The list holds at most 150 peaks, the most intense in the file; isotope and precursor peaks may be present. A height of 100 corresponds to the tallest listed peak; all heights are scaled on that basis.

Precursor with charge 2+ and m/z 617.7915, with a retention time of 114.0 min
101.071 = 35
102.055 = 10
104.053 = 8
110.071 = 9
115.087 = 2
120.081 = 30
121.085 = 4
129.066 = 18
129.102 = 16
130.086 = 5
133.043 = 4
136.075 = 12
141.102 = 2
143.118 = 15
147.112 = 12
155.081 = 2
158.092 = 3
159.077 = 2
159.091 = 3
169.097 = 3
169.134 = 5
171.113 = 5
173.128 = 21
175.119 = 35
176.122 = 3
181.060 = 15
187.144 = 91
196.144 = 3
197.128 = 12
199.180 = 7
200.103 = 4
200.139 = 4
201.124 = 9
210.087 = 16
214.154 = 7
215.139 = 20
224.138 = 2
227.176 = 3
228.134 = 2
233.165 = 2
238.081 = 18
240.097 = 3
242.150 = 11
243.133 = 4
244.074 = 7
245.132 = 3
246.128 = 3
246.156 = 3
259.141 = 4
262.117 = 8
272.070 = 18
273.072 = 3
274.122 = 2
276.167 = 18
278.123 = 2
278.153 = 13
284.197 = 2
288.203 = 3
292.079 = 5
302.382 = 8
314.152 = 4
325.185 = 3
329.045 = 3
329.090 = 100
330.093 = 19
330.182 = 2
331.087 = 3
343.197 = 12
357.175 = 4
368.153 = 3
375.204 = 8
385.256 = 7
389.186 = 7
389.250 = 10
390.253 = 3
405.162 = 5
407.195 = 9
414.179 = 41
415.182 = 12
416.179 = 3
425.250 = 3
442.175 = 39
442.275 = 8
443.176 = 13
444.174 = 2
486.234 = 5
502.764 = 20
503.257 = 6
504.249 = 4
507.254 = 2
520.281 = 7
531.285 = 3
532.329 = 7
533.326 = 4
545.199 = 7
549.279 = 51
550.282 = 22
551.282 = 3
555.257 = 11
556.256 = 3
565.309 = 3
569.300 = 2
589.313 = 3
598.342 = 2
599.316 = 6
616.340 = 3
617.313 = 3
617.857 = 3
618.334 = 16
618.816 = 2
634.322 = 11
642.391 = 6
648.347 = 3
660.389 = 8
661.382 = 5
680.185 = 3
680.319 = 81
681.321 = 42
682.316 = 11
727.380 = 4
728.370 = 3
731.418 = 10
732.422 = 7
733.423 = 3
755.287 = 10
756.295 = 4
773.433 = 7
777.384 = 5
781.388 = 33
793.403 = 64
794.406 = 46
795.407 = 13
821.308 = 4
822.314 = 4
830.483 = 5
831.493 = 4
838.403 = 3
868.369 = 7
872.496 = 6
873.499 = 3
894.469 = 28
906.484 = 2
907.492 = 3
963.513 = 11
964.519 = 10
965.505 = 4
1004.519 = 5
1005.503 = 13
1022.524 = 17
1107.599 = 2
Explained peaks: 329.090 b3, 680.319 y5, 793.403 y6, 549.279 y4, 794.406 y6 iso1, 681.321 y5 iso1, 414.179 a4, 442.175 b4, 101.071 immonium Q, 175.119 y1, 550.282 y4 iso1, 330.093 b3 iso1, 276.167 y2, 272.070 b2, 443.176 b4 iso1, 795.407 y6 iso2, 415.182 a4 iso1, 682.316 y5 iso2, 555.257 b5, 963.513 y8, 964.519 y8 iso1, 389.250 y3, 104.053 immonium M, 244.074 a2, 405.162 int(LMC(cam)), 259.141 y2-NH3, 133.043 immonium C(cam), 551.282 y4 iso2, 556.256 b5 iso1, 390.253 y3 iso1, 273.072 b2 iso1, 416.179 a4 iso2, 158.092 y1-NH3, 176.122 y1 iso1, 906.484 y7, 444.174 b4 iso2, 284.197 int(GLL)
Matches: {"(pyro)-QC(cam)GLLMC(cam)ITR": 0.99}
PTMs: cyclisation to pyroglutamate on the N-terminus, carbamidomethylation on C2 and carbamidomethylation on C7 | Chemical formula: C50H87N15O15S3 | Error: +1.3 ppm | Explained intensity: 46% | Backbone bonds with an ion: 8 of 9 | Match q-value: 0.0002 | Observed mass: 1233.568 Da | Order taken from the database: Q1-C2

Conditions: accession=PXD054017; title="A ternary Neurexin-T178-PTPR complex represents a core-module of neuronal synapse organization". The study's record names Mus musculus and Rattus norvegicus. Sample conditions: material: brain membrane fraction; treatment: none (input membranes); method: Q Exactive HF-X, HCD top25. Digest: trypsin. Fragmentation type: HCD.